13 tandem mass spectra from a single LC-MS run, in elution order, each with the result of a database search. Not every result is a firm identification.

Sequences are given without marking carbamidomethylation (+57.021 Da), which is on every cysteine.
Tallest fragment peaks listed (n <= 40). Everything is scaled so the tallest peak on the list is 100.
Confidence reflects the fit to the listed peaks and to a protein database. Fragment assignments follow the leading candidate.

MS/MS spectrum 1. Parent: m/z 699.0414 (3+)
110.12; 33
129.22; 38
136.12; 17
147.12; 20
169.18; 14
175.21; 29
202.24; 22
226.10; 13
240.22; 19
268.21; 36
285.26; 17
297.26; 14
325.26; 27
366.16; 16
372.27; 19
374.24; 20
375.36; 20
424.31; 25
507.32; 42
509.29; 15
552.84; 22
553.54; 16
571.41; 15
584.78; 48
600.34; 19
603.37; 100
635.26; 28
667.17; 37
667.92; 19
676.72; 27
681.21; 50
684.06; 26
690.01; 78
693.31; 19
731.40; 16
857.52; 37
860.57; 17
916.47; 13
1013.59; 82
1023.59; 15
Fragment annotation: no ion series assigned
Plausible peptides: unassigned
Precursor neutral mass: 2094.102 Da

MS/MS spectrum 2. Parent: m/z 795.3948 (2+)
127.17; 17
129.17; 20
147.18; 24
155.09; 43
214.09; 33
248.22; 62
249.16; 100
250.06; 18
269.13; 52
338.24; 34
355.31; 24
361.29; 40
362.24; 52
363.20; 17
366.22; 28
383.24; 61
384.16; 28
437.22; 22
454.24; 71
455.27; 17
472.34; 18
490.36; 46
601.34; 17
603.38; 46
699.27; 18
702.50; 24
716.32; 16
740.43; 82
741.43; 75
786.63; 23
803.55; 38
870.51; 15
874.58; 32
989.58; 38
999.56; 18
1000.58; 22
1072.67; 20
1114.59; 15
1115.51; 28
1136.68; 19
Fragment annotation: 127.17 (a2), 129.17 (y1-H2O), 147.18 (y1), 155.09 (b2), 248.22 (y2), 269.13 (b3), 355.31 (a4), 361.29 (y3), 366.22 (b4-NH3), 383.24 (b4), 437.22 (b5-NH3), 454.24 (b5), 455.27 (b5 isotope), 472.34 (y4-H2O), 490.36 (y4), 601.34 (b6), 603.38 (y5), 699.27 (b7-NH3), 702.50 (y6), 716.32 (b7), 786.63 (precursor-H2O++), 803.55 (y7), 874.58 (y8), 989.58 (y9), 1136.68 (y10)
Plausible peptides:
1. [+26.0157]-AGNNAM[+15.9949]DATVLEITK	0.85
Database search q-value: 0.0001 | Precursor neutral mass: 1588.775 Da | Order not shown by the fragments: A1-G2

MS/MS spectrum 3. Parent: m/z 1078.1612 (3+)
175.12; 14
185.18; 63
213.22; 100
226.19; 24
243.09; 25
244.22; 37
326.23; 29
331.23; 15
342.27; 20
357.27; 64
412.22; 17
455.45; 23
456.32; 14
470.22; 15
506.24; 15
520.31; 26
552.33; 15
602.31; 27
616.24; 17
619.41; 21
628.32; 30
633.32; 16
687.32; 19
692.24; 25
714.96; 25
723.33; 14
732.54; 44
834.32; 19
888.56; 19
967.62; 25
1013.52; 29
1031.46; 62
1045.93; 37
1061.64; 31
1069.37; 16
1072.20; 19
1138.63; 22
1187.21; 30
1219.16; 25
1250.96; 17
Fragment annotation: 175.12 (y1), 185.18 (a2), 213.22 (b2), 326.23 (b3), 455.45 (b4), 552.33 (b5-NH3), 692.24 (y6), 732.54 (b6), 1013.52 (y9-H2O), 1031.46 (y9), 1045.93 (y18++), 1072.20 (precursor-H2O+++), 1138.63 (y20++), 1250.96 (y22++)
Plausible peptides:
1. LVIENYPQGESEMVTM[+31.9898]PNHPNKPEM[+15.9949]GSR	0.40
Precursor neutral mass: 3231.462 Da

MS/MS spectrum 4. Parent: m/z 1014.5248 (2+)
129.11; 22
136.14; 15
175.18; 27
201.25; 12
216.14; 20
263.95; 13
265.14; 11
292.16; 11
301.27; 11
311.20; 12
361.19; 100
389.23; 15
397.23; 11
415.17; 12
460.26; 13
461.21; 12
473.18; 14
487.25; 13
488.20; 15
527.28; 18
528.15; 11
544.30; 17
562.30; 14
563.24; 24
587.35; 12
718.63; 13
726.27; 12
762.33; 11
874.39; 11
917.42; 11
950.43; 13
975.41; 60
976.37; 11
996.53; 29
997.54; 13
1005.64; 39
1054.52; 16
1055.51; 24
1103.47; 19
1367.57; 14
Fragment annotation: 136.14 (immonium Y), 175.18 (y1), 263.95 (a2), 292.16 (b2), 389.23 (b4-NH3), 487.25 (b5-H2O), 488.20 (b5-NH3), 587.35 (b6-NH3), 874.39 (b9), 917.42 (y8), 1054.52 (y9)
Plausible peptides:
1. QYGGVVQAAVHVNNNLTSR via the M+1 peak	0.90
Molecular formula: C86H139N29O28 | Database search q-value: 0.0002 | Species: Salmonella phage | Precursor neutral mass: 2027.035 Da (M+1 peak) | Order not shown by the fragments: Q1-Y2, G3-A9, V12-S18

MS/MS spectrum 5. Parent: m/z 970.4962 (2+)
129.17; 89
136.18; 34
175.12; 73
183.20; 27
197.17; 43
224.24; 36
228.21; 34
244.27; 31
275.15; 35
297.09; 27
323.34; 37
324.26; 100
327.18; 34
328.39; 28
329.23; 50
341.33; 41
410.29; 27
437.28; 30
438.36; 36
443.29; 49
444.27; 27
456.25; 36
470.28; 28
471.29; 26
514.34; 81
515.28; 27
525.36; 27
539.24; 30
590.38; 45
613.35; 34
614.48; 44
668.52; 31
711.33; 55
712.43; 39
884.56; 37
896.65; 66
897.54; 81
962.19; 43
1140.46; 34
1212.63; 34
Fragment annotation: 129.17 (y1-H2O), 224.24 (b2-H2O), 228.21 (y2-H2O), 323.34 (b3-H2O), 324.26 (b3-NH3), 341.33 (b3), 437.28 (b4-NH3), 614.48 (y6), 711.33 (b6-NH3), 897.54 (y9), 1140.46 (b10), 1212.63 (y12)
Plausible peptides:
1. QIVLNCGEEPSVVAN[-17.0265]TVK	0.40
Precursor neutral mass: 1938.978 Da

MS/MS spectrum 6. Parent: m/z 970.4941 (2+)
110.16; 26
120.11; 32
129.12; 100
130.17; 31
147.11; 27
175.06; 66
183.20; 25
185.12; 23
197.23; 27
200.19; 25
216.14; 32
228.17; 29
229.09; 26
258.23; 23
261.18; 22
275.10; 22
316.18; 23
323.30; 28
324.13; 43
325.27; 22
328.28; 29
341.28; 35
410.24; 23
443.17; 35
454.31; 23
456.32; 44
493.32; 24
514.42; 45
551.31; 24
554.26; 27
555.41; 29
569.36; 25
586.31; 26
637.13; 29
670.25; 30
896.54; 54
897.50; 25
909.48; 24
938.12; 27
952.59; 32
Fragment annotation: 175.06 (y1), 323.30 (b3-H2O), 341.28 (b3), 456.32 (b4), 551.31 (b5-H2O), 554.26 (y4), 569.36 (b5), 909.48 (y7)
Plausible peptides:
1. KLVDITMTQ[+0.9840]NQITYDR	0.70
2. KLVDITMTQN[+0.9840]QITYDR	0.05
3. KLVDITMTQNQ[+0.9840]ITYDR	0.05
Positional isomers that this scan does not fully resolve.
Precursor neutral mass: 1938.974 Da

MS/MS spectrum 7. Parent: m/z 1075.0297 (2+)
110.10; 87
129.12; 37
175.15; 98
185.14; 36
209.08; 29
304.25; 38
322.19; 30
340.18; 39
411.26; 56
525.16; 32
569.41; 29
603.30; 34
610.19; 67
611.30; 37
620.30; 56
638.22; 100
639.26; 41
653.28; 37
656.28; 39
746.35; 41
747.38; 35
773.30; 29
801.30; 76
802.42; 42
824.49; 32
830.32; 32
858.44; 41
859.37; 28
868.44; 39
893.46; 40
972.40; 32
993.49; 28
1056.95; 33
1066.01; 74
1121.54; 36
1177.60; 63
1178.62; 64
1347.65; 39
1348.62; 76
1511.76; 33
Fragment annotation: 110.10 (immonium H), 175.15 (y1), 185.14 (b2), 304.25 (y2), 620.30 (b6-H2O), 638.22 (b6), 639.26 (b6 isotope), 746.35 (y6), 773.30 (a7), 801.30 (b7), 802.42 (b7 isotope), 824.49 (y15++), 858.44 (b8), 859.37 (b8 isotope), 893.46 (y7), 1177.60 (y11), 1347.65 (y13)
Plausible peptides:
1. LANDSHYGLGGAVFSQNIER via the M+1 peak	0.95
Molecular formula: C93H142N28O31 | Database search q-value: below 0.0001 | Precursor neutral mass: 2148.045 Da (M+1 peak) | Order not shown by the fragments: L1-A2, N3-S5, G10-V13, S15-I18

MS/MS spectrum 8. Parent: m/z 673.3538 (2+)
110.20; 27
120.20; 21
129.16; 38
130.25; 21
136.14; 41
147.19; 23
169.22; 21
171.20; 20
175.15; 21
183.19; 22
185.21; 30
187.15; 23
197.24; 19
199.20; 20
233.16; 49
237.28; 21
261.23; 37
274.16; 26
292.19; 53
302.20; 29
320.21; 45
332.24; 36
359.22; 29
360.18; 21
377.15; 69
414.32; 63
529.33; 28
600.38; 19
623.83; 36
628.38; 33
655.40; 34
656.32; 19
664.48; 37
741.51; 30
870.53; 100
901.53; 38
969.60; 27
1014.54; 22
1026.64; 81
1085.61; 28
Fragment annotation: 129.16 (a1 or y1-H2O), 136.14 (immonium Y), 147.19 (y1), 292.19 (a2), 302.20 (b2-H2O), 320.21 (b2), 359.22 (b3-H2O), 377.15 (b3), 414.32 (y4), 529.33 (y5), 628.38 (y6), 664.48 (precursor-H2O++), 741.51 (y7), 870.53 (y8), 969.60 (y9), 1026.64 (y10)
Plausible peptides:
1. [+42.0106]-NYGVEIVDGPLK	0.65
Precursor neutral mass: 1344.693 Da

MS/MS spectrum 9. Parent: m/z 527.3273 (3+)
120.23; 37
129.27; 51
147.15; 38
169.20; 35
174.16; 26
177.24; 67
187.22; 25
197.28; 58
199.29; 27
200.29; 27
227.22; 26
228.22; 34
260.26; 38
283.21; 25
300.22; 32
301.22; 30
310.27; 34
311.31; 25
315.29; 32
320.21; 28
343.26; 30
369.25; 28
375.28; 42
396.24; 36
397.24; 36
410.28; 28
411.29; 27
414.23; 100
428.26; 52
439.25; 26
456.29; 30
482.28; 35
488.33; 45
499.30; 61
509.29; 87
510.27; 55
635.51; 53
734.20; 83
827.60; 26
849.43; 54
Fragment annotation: 147.15 (y1), 169.20 (a2), 187.22 (y3++), 197.28 (b2), 260.26 (y2), 310.27 (b3), 414.23 (y7++), 439.25 (b4), 827.60 (y7)
Plausible peptides:
1. [+26.0157]-LGLEEGKEVLILLK	0.90
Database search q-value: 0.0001 | Precursor neutral mass: 1578.960 Da | Order not shown by the fragments: L1-G2, E5-K7, E8-I11

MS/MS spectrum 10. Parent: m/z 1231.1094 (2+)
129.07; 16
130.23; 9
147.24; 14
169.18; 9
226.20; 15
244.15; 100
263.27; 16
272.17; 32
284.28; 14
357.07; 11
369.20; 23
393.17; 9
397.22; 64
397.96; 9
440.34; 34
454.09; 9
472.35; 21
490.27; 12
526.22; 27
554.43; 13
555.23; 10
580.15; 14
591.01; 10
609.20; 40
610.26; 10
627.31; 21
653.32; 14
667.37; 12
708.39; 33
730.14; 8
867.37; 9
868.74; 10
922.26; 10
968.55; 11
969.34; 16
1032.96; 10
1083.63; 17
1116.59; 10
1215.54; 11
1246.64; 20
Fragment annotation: 129.07 (y1-H2O), 147.24 (y1), 226.20 (y2-H2O), 244.15 (y2), 284.28 (b3), 369.20 (a4), 397.22 (b4), 440.34 (y4), 526.22 (b5), 554.43 (y5), 609.20 (b6-H2O), 627.31 (b6), 667.37 (y6), 708.39 (b7-H2O), 867.37 (y8), 868.74 (y15++), 968.55 (y17++), 969.34 (b9), 1083.63 (y10), 1116.59 (b10), 1215.54 (b11), 1246.64 (y11)
Plausible peptides:
1. EN[-17.0265]GIETVKDFVYTDAELNPVPK	0.70
Precursor neutral mass: 2460.204 Da

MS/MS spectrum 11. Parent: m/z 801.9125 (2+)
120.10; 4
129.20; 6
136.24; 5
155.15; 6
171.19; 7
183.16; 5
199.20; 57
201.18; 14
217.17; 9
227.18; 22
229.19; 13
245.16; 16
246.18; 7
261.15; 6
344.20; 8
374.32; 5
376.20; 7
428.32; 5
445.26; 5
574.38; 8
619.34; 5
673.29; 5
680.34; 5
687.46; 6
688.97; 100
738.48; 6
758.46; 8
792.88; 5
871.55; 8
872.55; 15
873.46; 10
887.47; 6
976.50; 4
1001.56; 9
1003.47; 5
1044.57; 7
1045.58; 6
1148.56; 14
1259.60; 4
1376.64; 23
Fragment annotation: 120.10 (immonium F), 129.20 (y1-H2O), 199.20 (a2), 227.18 (b2), 261.15 (y2), 374.32 (y3), 574.38 (y5), 687.46 (y6), 688.97 (y12++), 738.48 (y13++), 758.46 (y7), 792.88 (precursor-H2O++), 887.47 (y8), 1001.56 (y9), 1148.56 (y10), 1376.64 (y12)
Plausible peptides:
1. [+26.0157]-TVPMFNEALAELNK	0.80
Precursor neutral mass: 1601.810 Da

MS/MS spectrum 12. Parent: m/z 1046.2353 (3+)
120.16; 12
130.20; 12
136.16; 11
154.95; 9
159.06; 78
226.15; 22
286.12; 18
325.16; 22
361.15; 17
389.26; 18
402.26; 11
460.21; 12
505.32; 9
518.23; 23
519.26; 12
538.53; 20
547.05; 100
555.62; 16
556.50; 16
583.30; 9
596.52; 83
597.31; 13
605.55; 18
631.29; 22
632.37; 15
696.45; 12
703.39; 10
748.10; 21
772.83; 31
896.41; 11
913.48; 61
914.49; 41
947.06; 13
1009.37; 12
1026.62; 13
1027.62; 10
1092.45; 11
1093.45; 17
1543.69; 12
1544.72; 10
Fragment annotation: 136.16 (immonium Y), 159.06 (immonium W), 325.16 (b3), 402.26 (y4), 505.32 (b9++), 555.62 (b10++), 596.52 (b11-H2O++), 605.55 (b11++), 632.37 (y6), 703.39 (y7), 748.10 (b13++), 772.83 (y15++), 896.41 (b8), 913.48 (y9), 914.49 (y9 isotope), 1009.37 (b9), 1026.62 (y10), 1027.62 (y10 isotope), 1092.45 (b10-H2O), 1093.45 (b10-NH3), 1543.69 (y15), 1544.72 (y15 isotope)
Plausible peptides:
1. [+26.0157]-IGQVKDDNITVVWVPGAYELPLATEALAK	0.40
Precursor neutral mass: 3135.684 Da

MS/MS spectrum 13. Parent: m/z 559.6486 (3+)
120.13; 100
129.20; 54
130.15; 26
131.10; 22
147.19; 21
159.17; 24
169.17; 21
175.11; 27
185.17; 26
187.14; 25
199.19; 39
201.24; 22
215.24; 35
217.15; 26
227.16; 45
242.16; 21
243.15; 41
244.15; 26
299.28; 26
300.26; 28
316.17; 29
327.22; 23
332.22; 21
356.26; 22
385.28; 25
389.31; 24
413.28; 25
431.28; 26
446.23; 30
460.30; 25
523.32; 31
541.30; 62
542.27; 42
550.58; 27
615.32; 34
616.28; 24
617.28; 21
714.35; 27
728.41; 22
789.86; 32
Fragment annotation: 120.13 (immonium F), 129.20 (y1-H2O), 147.19 (y1), 159.17 (b2), 187.14 (y3++), 242.16 (y2-H2O), 356.26 (y3-NH3), 615.32 (y5), 728.41 (y6)
Plausible peptides:
1. SAIESQANFLLELIK via the M+1 peak	0.99
Molecular formula: C76H126N18O24 | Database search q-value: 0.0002 | Precursor neutral mass: 1675.924 Da (M+1 peak) | Order not shown by the fragments: S1-A2, I3-F9, L11-E12

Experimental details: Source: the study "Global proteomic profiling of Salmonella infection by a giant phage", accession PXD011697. The material is from Salmonella phage SPN3US. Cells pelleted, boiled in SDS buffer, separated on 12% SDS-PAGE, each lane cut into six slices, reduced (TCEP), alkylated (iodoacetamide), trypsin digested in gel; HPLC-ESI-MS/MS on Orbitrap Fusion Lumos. Experimental condition: material: cells; medium: M9CA medium with glucose. Protein digestion was performed with trypsin. MS/MS acquired on Orbitrap Fusion Lumos. The fragment scans are low resolution (about ±0.5 m/z).